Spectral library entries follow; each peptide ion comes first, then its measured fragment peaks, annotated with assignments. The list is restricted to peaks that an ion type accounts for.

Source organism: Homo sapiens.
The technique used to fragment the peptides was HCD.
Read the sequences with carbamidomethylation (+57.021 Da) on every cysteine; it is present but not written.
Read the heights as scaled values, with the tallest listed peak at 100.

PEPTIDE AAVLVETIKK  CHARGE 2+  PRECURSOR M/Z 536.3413
- 115.087 18 a2+
- 129.103 27 y1-H2O+
- 130.087 5 y1-NH3+
- 143.082 30 b2+
- 147.113 15 y1+
- 242.150 69 b3+
- 275.208 17 y2+
- 284.198 4 int AVL
- 312.156 5 int VET-H2O
- 327.239 4 a4+
- 330.164 4 int VET
- 355.233 15 b4+
- 388.293 4 y3+
- 415.772 16 y7++
- 443.252 9 int LVET
- 465.304 37 y8++
- 489.342 22 y4+
- 500.825 9 y9++
- 600.376 8 y5-H2O+
- 618.382 43 y5+
- 717.450 100 y6+
- 830.536 98 y7+
- 929.605 25 y8+
Chance of being right: 0.99

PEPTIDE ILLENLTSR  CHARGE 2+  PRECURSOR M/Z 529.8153
- 175.119 5 y1+
- 199.180 64 a2+
- 215.139 4 int LT
- 227.175 50 b2+
- 243.133 6 int LE
- 262.151 3 y2+
- 340.259 6 b3+
- 356.218 1 int LLE
- 357.178 3 int LEN
- 363.198 11 y3+
- 408.219 1 y7-NH3++
- 416.729 3 y7++
- 470.261 1 int LLEN
- 473.272 2 y8++
- 476.283 6 y4+
- 566.318 2 b5-NH3+
- 573.299 1 y5-NH3+
- 590.325 28 y5+
- 701.360 3 y6-H2O+
- 702.345 3 y6-NH3+
- 719.367 45 y6+
- 814.443 2 y7-H2O+
- 815.419 3 y7-NH3+
- 832.451 100 y7+
- 928.510 1 y8-NH3+
- 945.535 18 y8+
Chance of being right: 0.99

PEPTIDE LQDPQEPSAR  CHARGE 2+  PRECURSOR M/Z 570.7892
- 175.120 4 y1+
- 214.156 3 a2+
- 225.124 10 b2-NH3+
- 226.119 4 int PQ
- 242.151 22 b2+
- 244.094 12 int QD
- 340.152 4 b3-NH3+
- 355.164 5 int PQE
- 357.179 19 b3+
- 384.194 2 y7-NH3++
- 392.703 17 y7++
- 413.217 2 y4-NH3+
- 430.243 30 y4+
- 450.217 4 y8++
- 470.193 2 int DPQE
- 505.242 5 y9-H2O++
- 559.287 7 y5+
- 562.270 6 precursor-NH3++
- 670.323 3 y6-NH3+
- 687.344 7 y6+
- 711.333 2 b6+
- 767.376 1 y7-NH3+
- 784.398 100 y7+
- 881.414 1 y8-H2O+
- 882.397 1 y8-NH3+
- 899.427 46 y8+
Chance of being right: 0.99

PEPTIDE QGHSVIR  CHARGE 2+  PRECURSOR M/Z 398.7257
- 110.072 44 imm. H
- 112.088 2 imm. R-NH3
- 158.093 8 a2+
- 168.077 35 b2-H2O+
- 169.061 5 b2-NH3+
- 175.119 41 y1+
- 187.108 3 int SV
- 195.088 4 int GH
- 225.099 7 int HS
- 271.177 10 y2-NH3+
- 288.203 20 y2+
- 297.180 32 y5-H2O++
- 305.137 6 b3-H2O+
- 306.120 19 b3-NH3+
- 306.185 35 y5++
- 324.167 3 int HSV
- 325.691 5 y6-H2O++
- 334.695 6 y6++
- 387.272 27 y3+
- 389.720 49 precursor-H2O++
- 390.215 44 precursor-NH3++
- 393.153 11 b4-NH3+
- 456.297 5 y4-H2O+
- 474.305 100 y4+
- 491.235 4 b5-H2O+
- 492.224 5 b5-NH3+
- 593.353 5 y5-H2O+
- 594.343 3 y5-NH3+
- 605.311 2 b6-NH3+
- 611.364 43 y5+
- 668.384 8 y6+
Chance of being right: 0.99